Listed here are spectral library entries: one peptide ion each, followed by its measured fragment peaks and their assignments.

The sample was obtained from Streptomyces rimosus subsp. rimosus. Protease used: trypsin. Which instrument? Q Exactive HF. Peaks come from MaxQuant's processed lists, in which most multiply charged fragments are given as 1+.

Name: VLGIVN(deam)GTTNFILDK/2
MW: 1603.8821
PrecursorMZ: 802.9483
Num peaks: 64
120.081 9 immonium F
143.118 26 int(LG-CO)
147.114 5 y1+
169.098 7
171.113 14 int(LG)
173.129 8
175.119 10
185.165 52 a2+
201.106 5
201.124 6
212.104 26
213.160 48 b2+
226.119 5
262.141 7 y2+
267.146 15
270.182 100 b3+
284.197 12 int(LGI)
322.188 19
329.195 23
355.163 17
355.271 45 a4+
363.165 5 int(TNF)
369.251 7
375.226 13 y3+
383.267 18 b4+
468.249 6
488.310 10 y4+
491.197 11
515.259 14
597.292 10
619.238 5
635.379 7 y5+
636.268 8
652.318 19
710.373 5
718.317 7
731.327 7
735.330 5
749.351 5
822.424 25
848.410 5
850.467 7 y7+
862.435 5
921.490 8
951.513 6 y8+
961.498 5
978.514 35
992.517 5
1008.540 24 y9+
1076.543 6
1091.597 20
1105.569 7
1123.566 76 y10+
1204.625 11 y11-H2O+
1206.646 7
1220.647 17
1222.636 68 y11+
1282.668 11
1333.725 13
1392.750 10 y13+
1393.734 6
1519.793 10
1669.866 5
1687.881 33
Posterior probability: 99%